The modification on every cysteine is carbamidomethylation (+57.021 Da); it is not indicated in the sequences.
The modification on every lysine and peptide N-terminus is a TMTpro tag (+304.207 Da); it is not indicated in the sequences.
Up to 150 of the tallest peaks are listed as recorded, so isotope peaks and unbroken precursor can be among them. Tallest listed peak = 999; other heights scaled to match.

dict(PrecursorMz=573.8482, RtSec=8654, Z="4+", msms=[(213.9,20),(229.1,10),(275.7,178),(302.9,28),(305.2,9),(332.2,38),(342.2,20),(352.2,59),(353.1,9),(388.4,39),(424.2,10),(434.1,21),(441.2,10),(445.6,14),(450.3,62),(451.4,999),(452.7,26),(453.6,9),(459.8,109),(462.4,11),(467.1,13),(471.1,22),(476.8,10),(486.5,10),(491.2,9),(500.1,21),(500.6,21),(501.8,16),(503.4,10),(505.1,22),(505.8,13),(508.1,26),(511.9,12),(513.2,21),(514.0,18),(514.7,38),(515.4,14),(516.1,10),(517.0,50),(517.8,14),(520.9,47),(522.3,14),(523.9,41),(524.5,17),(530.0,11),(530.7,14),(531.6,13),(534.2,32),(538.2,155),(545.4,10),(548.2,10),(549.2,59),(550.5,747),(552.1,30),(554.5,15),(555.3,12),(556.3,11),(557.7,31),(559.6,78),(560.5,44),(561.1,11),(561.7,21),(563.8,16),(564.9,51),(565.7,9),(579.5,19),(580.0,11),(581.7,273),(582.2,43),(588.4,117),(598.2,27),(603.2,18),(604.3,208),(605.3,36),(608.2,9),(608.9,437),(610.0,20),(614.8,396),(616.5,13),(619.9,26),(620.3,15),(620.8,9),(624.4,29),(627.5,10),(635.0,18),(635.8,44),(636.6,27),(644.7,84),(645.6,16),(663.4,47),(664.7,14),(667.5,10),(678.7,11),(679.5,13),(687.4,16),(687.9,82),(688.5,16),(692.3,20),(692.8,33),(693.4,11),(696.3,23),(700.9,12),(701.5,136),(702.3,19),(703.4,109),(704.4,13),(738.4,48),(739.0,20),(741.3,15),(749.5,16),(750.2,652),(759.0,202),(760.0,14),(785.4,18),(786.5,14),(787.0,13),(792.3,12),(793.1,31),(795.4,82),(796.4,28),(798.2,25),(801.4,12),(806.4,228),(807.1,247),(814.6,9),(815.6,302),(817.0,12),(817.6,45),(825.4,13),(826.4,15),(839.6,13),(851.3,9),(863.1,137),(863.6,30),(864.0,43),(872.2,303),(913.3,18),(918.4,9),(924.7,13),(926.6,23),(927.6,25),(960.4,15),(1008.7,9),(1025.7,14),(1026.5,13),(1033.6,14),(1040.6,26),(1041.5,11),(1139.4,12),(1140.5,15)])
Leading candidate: EAVVNTQELLDLLVK
P(correct): 99%
Runners-up: none found
Modified residues: only the fixed ones; Molecular formula: C91[13C]14H180N20[15N]4O31; Monoisotopic mass: 2291.3597 Da; Error: +1.7 ppm; Protein's organism: Mus musculus; Measured neutral mass: 2291.364 Da
Peak assignments: 451.4 [y1] | 550.5 [y2] | 750.2 [b11-H2O++] | 872.2 [b13++] | 815.6 [b12++] | 806.4 [b12-H2O++] | 604.3 [b3] | 759.0 [b11++] | 275.7 [y2++] | 863.1 [b13-H2O++] | 701.5 [b10++] | 588.4 [b8++] | 459.8 [b6++] | 703.4 [b4] | 644.7 [b9++] | 795.4 [y11++] | 687.9 [y9++] | 663.4 [y3] | 817.6 [b5] | 523.9 [b7++] | 605.3 [b3 isotope] | 704.4 [b4 isotope]

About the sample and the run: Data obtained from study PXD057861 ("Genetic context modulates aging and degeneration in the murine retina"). The biological material was derived from Mus musculus. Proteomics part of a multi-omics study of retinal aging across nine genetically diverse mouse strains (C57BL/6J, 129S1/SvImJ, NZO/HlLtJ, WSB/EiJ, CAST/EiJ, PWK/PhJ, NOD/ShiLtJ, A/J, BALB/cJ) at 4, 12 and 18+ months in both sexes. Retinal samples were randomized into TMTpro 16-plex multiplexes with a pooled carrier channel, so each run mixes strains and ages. Conditions of this sample: material: retina; mixed conditions: nine mouse strains at 4, 12 and 18 months, both sexes, plus pooled carrier channel. Digest: trypsin. The peptide ions were fragmented by CID; the mass spectrometer was Orbitrap Eclipse. Fragment masses are of low resolution, good to about 0.5 m/z.